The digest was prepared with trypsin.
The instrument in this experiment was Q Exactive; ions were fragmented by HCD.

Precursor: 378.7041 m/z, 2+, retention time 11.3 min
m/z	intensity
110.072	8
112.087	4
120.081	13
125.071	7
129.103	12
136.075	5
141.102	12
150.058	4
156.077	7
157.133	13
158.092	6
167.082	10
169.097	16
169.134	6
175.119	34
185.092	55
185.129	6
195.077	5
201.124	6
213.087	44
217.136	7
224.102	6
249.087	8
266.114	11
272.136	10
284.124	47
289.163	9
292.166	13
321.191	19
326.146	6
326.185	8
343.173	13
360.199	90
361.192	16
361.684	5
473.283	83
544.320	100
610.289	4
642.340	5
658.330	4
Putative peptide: DPAIANR
Conf.: 0.99
Elemental formula: C31H53N11O11 | Mass error: +1.4 ppm | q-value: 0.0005 | Order taken from the database: none
Marked peaks: [(112.087, "R-NH3 immonium"), (141.102, "int. PA-CO"), (157.133, "int. AI-CO"), (158.092, "y1-NH3"), (169.097, "int. PA"), (175.119, "y1"), (185.092, "a2"), (185.129, "int. AI"), (195.077, "b2-H2O"), (213.087, "b2"), (266.114, "b3-H2O"), (272.136, "y2-NH3"), (284.124, "b3"), (289.163, "y2"), (321.191, "y6++"), (343.173, "y3-NH3"), (360.199, "y3"), (473.283, "y4"), (544.320, "y5")]